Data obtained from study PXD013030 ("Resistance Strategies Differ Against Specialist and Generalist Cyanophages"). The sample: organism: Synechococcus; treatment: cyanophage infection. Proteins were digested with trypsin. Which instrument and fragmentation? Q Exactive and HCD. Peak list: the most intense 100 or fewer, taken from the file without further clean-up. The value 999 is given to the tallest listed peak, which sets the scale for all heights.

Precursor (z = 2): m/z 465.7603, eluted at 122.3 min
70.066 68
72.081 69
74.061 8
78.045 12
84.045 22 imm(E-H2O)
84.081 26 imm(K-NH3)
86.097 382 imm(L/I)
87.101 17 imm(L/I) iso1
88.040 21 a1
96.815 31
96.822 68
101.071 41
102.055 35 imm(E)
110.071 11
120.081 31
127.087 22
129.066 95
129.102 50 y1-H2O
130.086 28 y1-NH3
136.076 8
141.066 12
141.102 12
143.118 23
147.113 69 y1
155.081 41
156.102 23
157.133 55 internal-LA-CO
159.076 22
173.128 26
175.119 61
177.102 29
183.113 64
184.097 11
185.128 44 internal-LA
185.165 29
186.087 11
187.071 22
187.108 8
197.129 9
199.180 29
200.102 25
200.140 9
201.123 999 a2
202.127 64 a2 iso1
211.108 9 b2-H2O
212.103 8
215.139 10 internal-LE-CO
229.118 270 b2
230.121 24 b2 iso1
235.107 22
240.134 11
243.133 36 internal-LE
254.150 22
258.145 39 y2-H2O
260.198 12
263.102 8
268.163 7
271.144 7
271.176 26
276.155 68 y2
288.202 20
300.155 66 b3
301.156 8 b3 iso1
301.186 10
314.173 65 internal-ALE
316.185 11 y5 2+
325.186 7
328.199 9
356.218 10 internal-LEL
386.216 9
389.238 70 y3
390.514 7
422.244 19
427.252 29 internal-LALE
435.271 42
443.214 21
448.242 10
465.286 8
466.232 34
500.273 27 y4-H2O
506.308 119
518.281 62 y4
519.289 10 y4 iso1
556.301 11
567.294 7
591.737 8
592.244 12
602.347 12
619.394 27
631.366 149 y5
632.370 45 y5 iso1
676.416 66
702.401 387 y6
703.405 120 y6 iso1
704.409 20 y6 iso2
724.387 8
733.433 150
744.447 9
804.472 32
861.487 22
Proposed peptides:
1. DLALELEK: moderate, 75%
2. DIALELEK: very low, 20%
Observed mass: 929.506 Da